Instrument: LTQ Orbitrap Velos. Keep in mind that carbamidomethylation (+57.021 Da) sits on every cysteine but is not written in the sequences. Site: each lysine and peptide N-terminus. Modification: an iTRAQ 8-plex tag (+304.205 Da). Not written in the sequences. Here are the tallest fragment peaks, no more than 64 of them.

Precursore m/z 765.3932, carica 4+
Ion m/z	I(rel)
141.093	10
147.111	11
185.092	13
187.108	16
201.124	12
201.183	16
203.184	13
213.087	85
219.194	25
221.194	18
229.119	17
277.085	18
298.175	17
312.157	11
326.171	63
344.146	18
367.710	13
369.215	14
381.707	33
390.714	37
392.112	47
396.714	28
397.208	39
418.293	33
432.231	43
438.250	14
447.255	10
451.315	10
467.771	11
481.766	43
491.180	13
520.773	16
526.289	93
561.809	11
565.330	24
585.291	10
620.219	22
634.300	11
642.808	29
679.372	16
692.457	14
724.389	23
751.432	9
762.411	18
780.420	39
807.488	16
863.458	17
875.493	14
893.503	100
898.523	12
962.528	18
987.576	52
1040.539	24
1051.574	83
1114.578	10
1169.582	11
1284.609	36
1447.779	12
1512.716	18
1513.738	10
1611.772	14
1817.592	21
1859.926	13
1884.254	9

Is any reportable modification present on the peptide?
Yes. To report: oxidation on M2, oxidation on M6 and oxidation on M17.

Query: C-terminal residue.
It is alanine (A).

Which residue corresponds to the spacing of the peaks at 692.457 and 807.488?
The difference is 115.031, which corresponds to aspartate (D), residue mass 115.027.

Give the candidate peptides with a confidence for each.
IM[+15.9949]NTIM[+15.9949]EDVEVPDIAPM[+15.9949]DKAVA (85%); or IM[+15.9949]NTIM[+15.9949]EDVEVPDIAP[+15.9949]MDKAVA (15%)

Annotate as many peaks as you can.
- int VPD, 312.157
- int EVP, 326.171
- int EDV, 344.146
- int M[+15.9949]ED, 392.112
- int PDIA, 397.208
- b1, 418.293
- int M[+15.9949]EDV, 491.180
- y7^2, 526.289
- y8^2, 561.809
- b2, 565.330
- b3, 679.372
- y4, 692.457
- y11^2, 724.389
- b4-18, 762.411
- b4, 780.420
- y5, 807.488
- int PM[+15.9949]DKA, 863.458
- b5-18, 875.493
- b5, 893.503
- int PM[+15.9949]DKAV, 962.528
- y7-64, 987.576
- b6, 1040.539
- y7, 1051.574
- b7, 1169.582
- b8, 1284.609
- y11, 1447.779
- b10, 1512.716
- b10 13C, 1513.738
- b11, 1611.772

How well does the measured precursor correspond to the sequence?
The error is -3.2 ppm relative to the theoretical m/z of 765.3956.

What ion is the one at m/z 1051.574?
m/z 1051.574 represents y7, namely the last 7 residues (PMDKAVA), charge 1+.

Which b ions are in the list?
b1, b2, b3, b4, b5, b6, b7, b8, b10 and b11.

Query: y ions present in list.
y4, y5, y7, y8 and y11.